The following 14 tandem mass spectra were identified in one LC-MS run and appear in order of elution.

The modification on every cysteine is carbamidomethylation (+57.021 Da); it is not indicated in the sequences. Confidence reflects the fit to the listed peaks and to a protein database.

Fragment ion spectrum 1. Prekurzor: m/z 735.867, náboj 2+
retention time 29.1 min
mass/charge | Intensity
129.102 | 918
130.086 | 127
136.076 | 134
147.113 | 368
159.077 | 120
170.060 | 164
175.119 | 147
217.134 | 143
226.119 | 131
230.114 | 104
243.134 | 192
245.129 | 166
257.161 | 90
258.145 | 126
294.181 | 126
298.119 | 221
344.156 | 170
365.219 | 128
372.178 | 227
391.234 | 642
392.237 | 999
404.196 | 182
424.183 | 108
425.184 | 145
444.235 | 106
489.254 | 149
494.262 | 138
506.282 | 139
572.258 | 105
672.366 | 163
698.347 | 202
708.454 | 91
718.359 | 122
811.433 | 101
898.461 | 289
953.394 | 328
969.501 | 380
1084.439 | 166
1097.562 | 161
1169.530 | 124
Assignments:
| m/z | ion |
|---|---|
| 175.119 | y1 +R |
| 698.347 | y6 |
| 811.433 | y7 +I |
| 898.461 | y8 +S |
| 969.501 | y9 +A |
| 1097.562 | y10 +Q |
| 136.076 | Imm-Y |
Best candidate: EDKQASITTSAYR picked at isotope +1 99%
Matched intensity: 16%

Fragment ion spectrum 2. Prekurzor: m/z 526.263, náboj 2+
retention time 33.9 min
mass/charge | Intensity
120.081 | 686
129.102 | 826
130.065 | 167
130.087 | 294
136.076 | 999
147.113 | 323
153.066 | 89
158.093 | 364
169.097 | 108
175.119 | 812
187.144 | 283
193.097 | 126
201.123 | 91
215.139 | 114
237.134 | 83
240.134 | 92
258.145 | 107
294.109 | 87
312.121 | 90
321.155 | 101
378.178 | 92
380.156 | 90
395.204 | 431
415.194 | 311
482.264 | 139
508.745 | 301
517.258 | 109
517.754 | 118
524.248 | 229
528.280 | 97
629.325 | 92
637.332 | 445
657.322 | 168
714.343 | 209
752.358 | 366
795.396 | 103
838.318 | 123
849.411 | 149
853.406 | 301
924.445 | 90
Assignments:
| m/z | ion |
|---|---|
| 175.119 | y1 +R |
| 395.204 | y3 +GY |
| 524.248 | y4 +E |
| 637.332 | y5 +I |
| 752.358 | y6 +D |
| 853.406 | y7 +T |
| 415.194 | b3 +(ac)-RTD |
| 528.280 | b4 +I |
| 657.322 | b5 +E |
| 714.343 | b6 +G |
| 158.093 | y1-NH3 |
| 321.155 | y2-NH3 |
| 378.178 | y3-NH3 |
| 629.325 | a5 |
| 517.258 | p-H2O^2+ |
| 517.754 | p-NH3^2+ |
| 136.076 | Imm-Y |
Best candidate: (ac)-RTDIEGYR 90%
Matched intensity: 53%

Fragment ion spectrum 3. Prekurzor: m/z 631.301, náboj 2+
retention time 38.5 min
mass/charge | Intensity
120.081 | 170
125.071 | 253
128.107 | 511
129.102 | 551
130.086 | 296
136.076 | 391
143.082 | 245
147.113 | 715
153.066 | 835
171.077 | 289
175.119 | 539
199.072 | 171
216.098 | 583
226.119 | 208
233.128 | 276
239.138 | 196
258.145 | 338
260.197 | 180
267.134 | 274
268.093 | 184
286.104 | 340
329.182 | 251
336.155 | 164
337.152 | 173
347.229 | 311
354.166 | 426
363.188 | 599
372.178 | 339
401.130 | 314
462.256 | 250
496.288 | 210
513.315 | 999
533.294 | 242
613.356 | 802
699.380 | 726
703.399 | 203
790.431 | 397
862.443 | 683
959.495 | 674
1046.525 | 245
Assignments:
| m/z | ion |
|---|---|
| 147.113 | y1 +K |
| 363.188 | y3 +SE |
| 462.256 | y4 +V |
| 533.294 | y5 +A |
| 703.399 | y7 +GL |
| 790.431 | y8 +S |
| 171.077 | b2 +(ac)-AG |
| 286.104 | b3 +D |
| 401.130 | b4 +D |
| 129.102 | y1-H2O |
| 130.086 | y1-NH3 |
| 258.145 | y2-H2O |
| 153.066 | b2-H2O |
| 268.093 | b3-H2O |
| 143.082 | a2 |
| 216.098 | internal-ASG |
| 329.182 | internal-ASGL |
Best candidate: (ac)-AGDDASGLAVSEK 85%
Matched intensity: 43%

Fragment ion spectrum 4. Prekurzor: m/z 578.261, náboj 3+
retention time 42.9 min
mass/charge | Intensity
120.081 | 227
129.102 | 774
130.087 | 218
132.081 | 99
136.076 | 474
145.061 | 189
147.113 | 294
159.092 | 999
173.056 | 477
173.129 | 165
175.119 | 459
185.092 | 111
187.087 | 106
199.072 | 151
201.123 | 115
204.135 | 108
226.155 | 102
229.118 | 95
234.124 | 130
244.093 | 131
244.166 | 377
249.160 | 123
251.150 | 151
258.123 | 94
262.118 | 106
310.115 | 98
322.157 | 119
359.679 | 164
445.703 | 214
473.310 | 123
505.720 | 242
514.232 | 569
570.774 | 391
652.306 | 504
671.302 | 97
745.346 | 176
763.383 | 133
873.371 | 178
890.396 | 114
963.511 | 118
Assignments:
| m/z | ion |
|---|---|
| 175.119 | y1 +R |
| 359.679 | y5^2+ |
| 890.396 | y7 +GD |
| 445.703 | y7^2+ |
| 514.232 | y8^2+ +H |
| 570.774 | y9^2+ +L |
| 652.306 | y10^2+ +Y |
| 745.346 | y11^2+ +W |
| 173.056 | b2 +N(deam)G |
| 244.093 | b3 +A |
| 873.371 | y7-NH3 |
| 505.720 | y8-NH3^2+ |
| 145.061 | a2 |
| 251.150 | internal-LH |
| 258.123 | internal-AW |
| 310.115 | internal-HGD |
| 136.076 | Imm-Y |
| 159.092 | Imm-W |
Best candidate: N(deam)GAWYLHGDEERER 98%
Matched intensity: 59%

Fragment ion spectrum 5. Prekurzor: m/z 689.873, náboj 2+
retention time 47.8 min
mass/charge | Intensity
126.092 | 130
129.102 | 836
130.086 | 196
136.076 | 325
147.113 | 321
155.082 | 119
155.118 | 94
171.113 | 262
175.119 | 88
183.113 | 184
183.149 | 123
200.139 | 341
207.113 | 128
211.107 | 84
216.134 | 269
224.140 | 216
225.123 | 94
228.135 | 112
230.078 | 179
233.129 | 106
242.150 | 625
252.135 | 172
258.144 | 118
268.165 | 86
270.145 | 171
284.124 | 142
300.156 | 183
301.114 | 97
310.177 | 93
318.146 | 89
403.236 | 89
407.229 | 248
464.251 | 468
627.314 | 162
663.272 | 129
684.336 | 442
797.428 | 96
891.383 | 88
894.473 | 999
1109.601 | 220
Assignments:
| m/z | ion |
|---|---|
| 147.113 | y1 +K |
| 310.177 | y2 +Y |
| 407.229 | y3 +P |
| 464.251 | y4 +G |
| 627.314 | y5 +Y |
| 684.336 | y6 +G |
| 797.428 | y7 +I |
| 894.473 | y8 +P |
| 1109.601 | y10 +SK |
| 270.145 | b2 +(ac)-NI |
| 129.102 | y1-H2O |
| 130.086 | y1-NH3 |
| 252.135 | b2-H2O |
| 242.150 | a2 |
| 155.082 | internal-GP |
| 171.113 | internal-IG |
| 216.134 | internal-SK |
| 268.165 | internal-PIG |
| 318.146 | internal-YGP |
| 136.076 | Imm-Y |
Best candidate: (ac)-NISKPIGYGPYK 90%
Matched intensity: 69%

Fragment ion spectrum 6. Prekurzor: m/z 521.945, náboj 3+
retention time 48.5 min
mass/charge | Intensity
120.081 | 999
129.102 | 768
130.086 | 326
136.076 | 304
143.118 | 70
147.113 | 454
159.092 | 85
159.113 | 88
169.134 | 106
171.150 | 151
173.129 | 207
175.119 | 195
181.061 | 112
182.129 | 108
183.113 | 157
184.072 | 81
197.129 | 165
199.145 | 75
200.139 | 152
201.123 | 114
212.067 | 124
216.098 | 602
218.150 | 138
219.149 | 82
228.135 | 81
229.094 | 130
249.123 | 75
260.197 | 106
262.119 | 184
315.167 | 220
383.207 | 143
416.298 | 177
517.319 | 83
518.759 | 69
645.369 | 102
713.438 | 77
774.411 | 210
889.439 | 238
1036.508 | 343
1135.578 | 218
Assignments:
| m/z | ion |
|---|---|
| 147.113 | y1 +K |
| 260.197 | y2 +I |
| 416.298 | y3 +R |
| 645.369 | y5 +ND |
| 774.411 | y6 +E |
| 889.439 | y7 +D |
| 1036.508 | y8 +F |
| 518.759 | y8^2+ |
| 1135.578 | y9 +V |
| 201.123 | b2 +IS |
| 129.102 | y1-H2O |
| 130.086 | y1-NH3 |
| 200.139 | y3-NH3^2+ |
| 183.113 | b2-H2O |
| 173.129 | a2 |
| 171.150 | internal-VV-CO |
| 199.145 | internal-VV |
| 216.098 | internal-SQ |
| 228.135 | internal-QV |
| 315.167 | internal-SQV |
| 120.081 | Imm-F |
Best candidate: ISQVVFDENDRIK picked at isotope +1 99%
Matched intensity: 71%

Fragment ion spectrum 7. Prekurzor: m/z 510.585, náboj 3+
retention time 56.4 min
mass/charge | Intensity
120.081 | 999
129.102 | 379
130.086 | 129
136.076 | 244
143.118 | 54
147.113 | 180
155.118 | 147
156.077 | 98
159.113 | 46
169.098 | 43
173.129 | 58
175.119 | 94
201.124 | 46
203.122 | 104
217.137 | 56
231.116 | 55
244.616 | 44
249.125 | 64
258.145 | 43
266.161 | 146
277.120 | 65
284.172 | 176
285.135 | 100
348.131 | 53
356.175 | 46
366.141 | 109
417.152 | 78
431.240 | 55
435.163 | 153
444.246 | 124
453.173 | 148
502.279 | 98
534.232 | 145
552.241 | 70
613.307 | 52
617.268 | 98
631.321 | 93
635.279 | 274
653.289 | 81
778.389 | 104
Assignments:
| m/z | ion |
|---|---|
| 147.113 | y1 +K |
| 284.172 | y2 +H |
| 431.240 | y3 +F |
| 502.279 | y4 +A |
| 631.321 | y5 +E |
| 778.389 | y6 +F |
| 366.141 | b3 +(ac)-EGH |
| 453.173 | b4 +S |
| 552.241 | b5 +V |
| 653.289 | b6 +T |
| 129.102 | y1-H2O |
| 130.086 | y1-NH3 |
| 266.161 | y2-H2O |
| 613.307 | y5-H2O |
| 348.131 | b3-H2O |
| 435.163 | b4-H2O |
| 534.232 | b5-H2O |
| 635.279 | b6-H2O |
| 173.129 | internal-VT-CO |
| 201.124 | internal-VT |
| 249.125 | internal-FE-CO |
| 277.120 | internal-FE |
| 285.135 | internal-FH |
| 356.175 | internal-AFH |
| 120.081 | Imm-F |
Best candidate: (ac)-EGHSVTVFEAFHK 85%
Matched intensity: 74%

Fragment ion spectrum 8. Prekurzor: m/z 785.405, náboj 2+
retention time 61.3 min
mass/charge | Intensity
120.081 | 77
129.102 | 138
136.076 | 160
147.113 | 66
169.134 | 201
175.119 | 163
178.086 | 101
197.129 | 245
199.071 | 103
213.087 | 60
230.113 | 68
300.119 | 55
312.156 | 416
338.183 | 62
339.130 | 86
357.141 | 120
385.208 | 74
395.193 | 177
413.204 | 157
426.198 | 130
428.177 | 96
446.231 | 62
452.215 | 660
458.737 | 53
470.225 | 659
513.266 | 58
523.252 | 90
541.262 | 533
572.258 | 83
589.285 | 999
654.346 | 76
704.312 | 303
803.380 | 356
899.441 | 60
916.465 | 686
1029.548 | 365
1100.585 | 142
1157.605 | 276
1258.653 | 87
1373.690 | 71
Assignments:
| m/z | ion |
|---|---|
| 175.119 | y1 +R |
| 338.183 | y2 +Y |
| 589.285 | y4 +HN |
| 704.312 | y5 +D |
| 803.380 | y6 +V |
| 916.465 | y7 +L |
| 458.737 | y7^2+ |
| 1029.548 | y8 +I |
| 1100.585 | y9 +A |
| 1157.605 | y10 +G |
| 1258.653 | y11 +T |
| 1373.690 | y12 +D |
| 197.129 | b2 +(+26)-LG |
| 312.156 | b3 +D |
| 413.204 | b4 +T |
| 470.225 | b5 +G |
| 541.262 | b6 +A |
| 654.346 | b7 +I |
| 572.258 | y4-NH3 |
| 899.441 | y7-NH3 |
| 395.193 | b4-H2O |
| 452.215 | b5-H2O |
| 523.252 | b6-H2O |
| 169.134 | a2 |
| 385.208 | a4 |
| 513.266 | a6 |
| 230.113 | internal-TGA |
| 136.076 | Imm-Y |
Best candidate: (+26)-LGDTGAILVDHNYR 90%
Matched intensity: 87%

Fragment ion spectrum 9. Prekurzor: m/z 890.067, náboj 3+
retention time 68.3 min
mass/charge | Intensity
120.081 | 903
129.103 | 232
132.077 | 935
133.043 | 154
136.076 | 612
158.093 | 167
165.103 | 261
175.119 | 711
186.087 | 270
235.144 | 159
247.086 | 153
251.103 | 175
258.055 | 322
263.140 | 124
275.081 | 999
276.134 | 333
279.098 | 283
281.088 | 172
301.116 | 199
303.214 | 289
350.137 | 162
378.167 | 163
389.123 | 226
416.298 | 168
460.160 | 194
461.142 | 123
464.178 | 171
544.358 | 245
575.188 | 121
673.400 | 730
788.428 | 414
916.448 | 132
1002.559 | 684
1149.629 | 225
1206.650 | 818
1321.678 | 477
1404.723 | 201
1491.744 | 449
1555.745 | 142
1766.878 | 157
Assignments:
| m/z | ion |
|---|---|
| 175.119 | y1 +R |
| 303.214 | y2 +K |
| 416.298 | y3 +I |
| 544.358 | y4 +Q |
| 673.400 | y5 +E |
| 788.428 | y6 +D |
| 1002.559 | y8 +LT |
| 1149.629 | y9 +F |
| 1206.650 | y10 +G |
| 1321.678 | y11 +D |
| 1555.745 | y13 +SM(ox) |
| 275.081 | b2 +NC |
| 389.123 | b3 +N |
| 460.160 | b4 +A |
| 575.188 | b5 +D |
| 158.093 | y1-NH3 |
| 1491.744 | y13-CH4SO |
| 1766.878 | y15-CH4SO |
| 258.055 | b2-NH3 |
| 247.086 | a2 |
| 186.087 | internal-NA |
| 235.144 | internal-YV-CO |
| 251.103 | internal-DY-CO |
| 263.140 | internal-YV |
| 276.134 | internal-FQ |
| 279.098 | internal-DY |
| 301.116 | internal-NAD |
| 350.137 | internal-ADY |
| 378.167 | internal-DYV |
| 461.142 | internal-CNAD |
| 464.178 | internal-NADY |
| 120.081 | Imm-F |
| 133.043 | Imm-C(cam) |
| 136.076 | Imm-Y |
Best candidate: NCNADYVFQSM(ox)DGFLTDEQIKR picked at isotope +1 98%
Matched intensity: 86%

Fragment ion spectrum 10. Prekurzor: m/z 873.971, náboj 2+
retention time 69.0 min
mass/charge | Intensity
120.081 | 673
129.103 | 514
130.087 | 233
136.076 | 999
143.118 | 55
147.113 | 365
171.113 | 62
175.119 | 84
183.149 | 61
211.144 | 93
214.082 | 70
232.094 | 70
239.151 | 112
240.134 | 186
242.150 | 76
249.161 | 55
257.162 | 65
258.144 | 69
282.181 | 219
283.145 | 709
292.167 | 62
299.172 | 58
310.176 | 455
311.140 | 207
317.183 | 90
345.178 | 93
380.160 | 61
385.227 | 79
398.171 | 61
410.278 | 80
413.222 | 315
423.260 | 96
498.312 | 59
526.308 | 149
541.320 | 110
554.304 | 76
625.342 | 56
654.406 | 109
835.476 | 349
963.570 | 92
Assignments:
| m/z | ion |
|---|---|
| 147.113 | y1 +K |
| 310.176 | y2 +Y |
| 423.260 | y3 +I |
| 554.304 | y4 +M |
| 625.342 | y5 +A |
| 835.476 | y7 +PL |
| 963.570 | y8 +K |
| 311.140 | b2 +FY |
| 398.171 | b3 +S |
| 129.103 | y1-H2O |
| 130.087 | y1-NH3 |
| 292.167 | y2-H2O |
| 380.160 | b3-H2O |
| 283.145 | a2 |
| 143.118 | internal-GL-CO |
| 171.113 | internal-GL |
| 183.149 | internal-PL-CO |
| 211.144 | internal-PL |
| 214.082 | internal-SSG-H2O |
| 232.094 | internal-SSG |
| 240.134 | internal-SGL-H2O |
| 242.150 | internal-LQ |
| 257.162 | internal-QK |
| 258.144 | internal-SGL |
| 282.181 | internal-PLA |
| 299.172 | internal-GLQ |
| 345.178 | internal-SSGL |
| 410.278 | internal-KPLA |
| 413.222 | internal-PLAM |
| 526.308 | internal-PLAMI |
| 120.081 | Imm-F |
| 136.076 | Imm-Y |
Best candidate: FYSSGLQKPLAMIYK picked at isotope +1 99%
Matched intensity: 91%

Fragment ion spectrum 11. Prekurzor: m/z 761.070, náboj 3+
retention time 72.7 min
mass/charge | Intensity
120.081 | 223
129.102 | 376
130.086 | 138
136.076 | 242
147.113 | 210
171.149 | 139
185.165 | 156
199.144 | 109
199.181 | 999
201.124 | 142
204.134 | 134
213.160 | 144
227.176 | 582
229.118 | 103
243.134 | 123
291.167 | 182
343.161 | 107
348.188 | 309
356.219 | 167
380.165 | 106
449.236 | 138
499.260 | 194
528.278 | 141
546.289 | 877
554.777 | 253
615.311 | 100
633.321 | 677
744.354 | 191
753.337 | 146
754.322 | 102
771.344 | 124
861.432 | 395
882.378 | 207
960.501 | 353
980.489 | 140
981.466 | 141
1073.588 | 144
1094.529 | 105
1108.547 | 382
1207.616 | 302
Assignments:
| m/z | ion |
|---|---|
| 147.113 | y1 +K |
| 204.134 | y2 +G |
| 291.167 | y3 +S |
| 348.188 | y4 +G |
| 449.236 | y5 +T |
| 546.289 | y6 +P |
| 633.321 | y7 +S |
| 861.432 | y9 +VE |
| 960.501 | y10 +V |
| 1073.588 | y11 +I |
| 227.176 | b2 +IL |
| 356.219 | b3 +E |
| 980.489 | b8 |
| 1108.547 | b9 +Q |
| 554.777 | b9^2+ |
| 1207.616 | b10 +V |
| 129.102 | y1-H2O |
| 130.086 | y1-NH3 |
| 528.278 | y6-H2O |
| 615.311 | y7-H2O |
| 744.354 | y8-H2O |
| 199.181 | a2 |
| 171.149 | internal-VV-CO |
| 185.165 | internal-VI-CO |
| 199.144 | internal-VV |
| 201.124 | internal-VE-CO |
| 213.160 | internal-VI |
| 229.118 | internal-VE |
| 243.134 | internal-LE |
| 343.161 | internal-SPTG |
Best candidate: ILEMLEHNQVIVVESPTGSGK picked at isotope +1 99%
Matched intensity: 84%

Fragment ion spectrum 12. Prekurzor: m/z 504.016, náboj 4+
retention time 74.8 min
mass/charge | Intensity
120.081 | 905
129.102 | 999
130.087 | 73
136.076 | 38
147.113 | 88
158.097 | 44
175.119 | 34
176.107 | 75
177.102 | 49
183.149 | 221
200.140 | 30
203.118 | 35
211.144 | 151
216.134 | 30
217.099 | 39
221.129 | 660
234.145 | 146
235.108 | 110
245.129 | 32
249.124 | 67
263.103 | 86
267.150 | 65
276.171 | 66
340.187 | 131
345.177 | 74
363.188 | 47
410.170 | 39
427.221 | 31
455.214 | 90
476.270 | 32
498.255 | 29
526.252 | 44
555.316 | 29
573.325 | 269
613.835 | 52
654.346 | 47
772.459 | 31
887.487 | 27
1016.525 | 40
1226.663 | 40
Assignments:
| m/z | ion |
|---|---|
| 147.113 | y1 +K |
| 234.145 | y2 +S |
| 363.188 | y3 +E |
| 476.270 | y4 +L |
| 573.325 | y5 +P |
| 772.459 | y7 +AK |
| 887.487 | y8 +D |
| 1016.525 | y9 +E |
| 1226.663 | y11 +PL |
| 613.835 | y11^2+ |
| 249.124 | b2 +TF |
| 129.102 | y1-H2O |
| 130.087 | y1-NH3 |
| 216.134 | y2-H2O |
| 345.177 | y3-H2O |
| 555.316 | y5-H2O |
| 221.129 | a2 |
| 183.149 | internal-PL-CO |
| 200.140 | internal-AK |
| 211.144 | internal-PL |
| 235.108 | internal-FD-CO |
| 263.103 | internal-FD |
| 276.171 | internal-FK |
| 340.187 | internal-PLE |
| 410.170 | internal-FFD |
| 427.221 | internal-PLES |
| 455.214 | internal-PLED |
| 526.252 | internal-PLEDA |
| 654.346 | internal-PLEDAK |
| 120.081 | Imm-F |
Best candidate: TFFDFKPLEDAKPLESK picked at isotope +1 99%
Matched intensity: 91%

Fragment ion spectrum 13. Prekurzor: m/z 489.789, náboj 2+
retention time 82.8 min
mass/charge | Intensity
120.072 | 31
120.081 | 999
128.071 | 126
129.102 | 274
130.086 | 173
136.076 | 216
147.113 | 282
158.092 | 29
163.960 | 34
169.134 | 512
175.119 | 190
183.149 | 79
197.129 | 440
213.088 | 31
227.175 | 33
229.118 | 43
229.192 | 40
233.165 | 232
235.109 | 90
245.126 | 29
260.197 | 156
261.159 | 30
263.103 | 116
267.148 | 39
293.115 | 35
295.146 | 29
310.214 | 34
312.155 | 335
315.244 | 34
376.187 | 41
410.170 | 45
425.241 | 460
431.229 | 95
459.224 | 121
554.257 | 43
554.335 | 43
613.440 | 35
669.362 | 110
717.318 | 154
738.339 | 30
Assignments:
| m/z | ion |
|---|---|
| 147.113 | y1 +K |
| 260.197 | y2 +L |
| 554.335 | y4 +FF |
| 669.362 | y5 +D |
| 197.129 | b2 +(+26)-IG |
| 310.214 | b3 +L |
| 425.241 | b4 +D |
| 129.102 | y1-H2O |
| 130.086 | y1-NH3 |
| 169.134 | a2 |
| 229.118 | internal-LD |
| 233.165 | internal-FL-CO |
| 235.109 | internal-DF-CO |
| 261.159 | internal-FL |
| 263.103 | internal-DF |
| 267.148 | internal-FF-CO |
| 295.146 | internal-FF |
| 376.187 | internal-LDF |
| 410.170 | internal-DFF |
| 120.081 | Imm-F |
Best candidate: (+26)-IGLDFFLK 90%
Matched intensity: 71%

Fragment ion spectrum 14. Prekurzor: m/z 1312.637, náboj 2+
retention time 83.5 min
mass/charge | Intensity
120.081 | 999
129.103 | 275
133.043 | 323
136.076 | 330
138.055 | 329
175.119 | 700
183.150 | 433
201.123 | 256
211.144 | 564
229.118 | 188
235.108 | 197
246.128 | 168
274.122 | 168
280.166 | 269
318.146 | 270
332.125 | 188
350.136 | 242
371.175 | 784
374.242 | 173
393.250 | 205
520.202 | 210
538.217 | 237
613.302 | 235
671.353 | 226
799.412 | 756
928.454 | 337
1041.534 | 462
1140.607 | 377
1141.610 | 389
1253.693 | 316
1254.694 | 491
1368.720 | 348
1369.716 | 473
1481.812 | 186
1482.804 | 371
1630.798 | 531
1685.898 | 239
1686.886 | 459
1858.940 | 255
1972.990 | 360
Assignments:
| m/z | ion |
|---|---|
| 175.119 | y1 +R |
| 671.353 | y5 |
| 799.412 | y7 +GA |
| 928.454 | y8 +E |
| 1041.534 | y9 +I |
| 1140.607 | y10 +V |
| 1253.693 | y11 +I |
| 1368.720 | y12 +D |
| 1481.812 | y13 +I |
| 1685.898 | y15 +GF |
| 538.217 | b5 |
| 318.146 | b3-H2O |
| 520.202 | b5-H2O |
| 201.123 | internal-DI-CO |
| 229.118 | internal-DI |
| 235.108 | internal-SF |
| 332.125 | internal-FSD-H2O |
| 350.136 | internal-FSD |
| 120.081 | Imm-F |
| 136.076 | Imm-Y |
| 1141.610 | y10 13C |
| 1254.694 | y11 13C |
| 1369.716 | y12 13C |
| 1482.804 | y13 13C |
Best candidate: TSFSDIN(deam)GDGFIDIVIEGAGYYLR picked at isotope +1 90%
Matched intensity: 61%

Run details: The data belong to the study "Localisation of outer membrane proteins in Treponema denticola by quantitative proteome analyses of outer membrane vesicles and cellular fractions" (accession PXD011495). Species of origin: Treponema denticola ATCC 35405. Sample details: strain: ATCC 35405. The sample was digested using trypsin. Precursors were fragmented using HCD; instrument: Q Exactive.